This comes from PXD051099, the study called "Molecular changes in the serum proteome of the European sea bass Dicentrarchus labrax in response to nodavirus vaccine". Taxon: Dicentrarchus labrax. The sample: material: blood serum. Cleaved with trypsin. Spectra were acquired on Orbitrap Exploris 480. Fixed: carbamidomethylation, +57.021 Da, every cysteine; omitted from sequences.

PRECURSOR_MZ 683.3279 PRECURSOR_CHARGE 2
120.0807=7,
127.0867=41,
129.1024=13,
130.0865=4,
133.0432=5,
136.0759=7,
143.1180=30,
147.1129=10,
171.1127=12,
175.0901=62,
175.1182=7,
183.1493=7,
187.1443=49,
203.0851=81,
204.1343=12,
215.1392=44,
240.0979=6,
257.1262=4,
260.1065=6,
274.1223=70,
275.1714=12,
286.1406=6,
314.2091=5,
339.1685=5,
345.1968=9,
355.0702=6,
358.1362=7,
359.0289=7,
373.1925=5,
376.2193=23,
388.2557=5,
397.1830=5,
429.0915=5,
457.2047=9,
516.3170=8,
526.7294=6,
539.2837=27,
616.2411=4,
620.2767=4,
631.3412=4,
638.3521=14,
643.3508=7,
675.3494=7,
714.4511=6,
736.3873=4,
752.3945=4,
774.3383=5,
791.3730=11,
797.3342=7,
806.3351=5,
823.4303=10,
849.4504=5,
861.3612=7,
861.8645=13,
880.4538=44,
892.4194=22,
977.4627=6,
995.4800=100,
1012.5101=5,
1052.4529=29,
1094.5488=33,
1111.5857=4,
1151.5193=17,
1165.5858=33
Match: TLVCTCN(deam)GAAGIK
Estimated confidence: very strong, 98%
Runners-up: none in contention
Molecular formula: C55H96N16O20S2; Theoretical neutral mass: 1364.6428 Da; Precursor mass error: -1.2 ppm; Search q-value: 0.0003; Source protein: Fibronectin (fn1b, A0A8C4NUH6); Location: 71-83; Precursor neutral mass: 1364.641 Da
Peak annotations: 129.10 -> y1-H2O, 130.09 -> y1-NH3, 133.04 -> imm(C(cam)), 147.11 -> y1, 187.14 -> a2, 215.14 -> b2, 257.13 -> internal GAAG, 314.21 -> b3, 373.19 -> internal LVC, 388.26 -> y4, 516.32 -> y6, 526.73 -> y10²⁺, 631.34 -> y7, 774.34 -> y8-NH3, 791.37 -> y8, 892.42 -> y9, 1052.45 -> y10, 1151.52 -> y11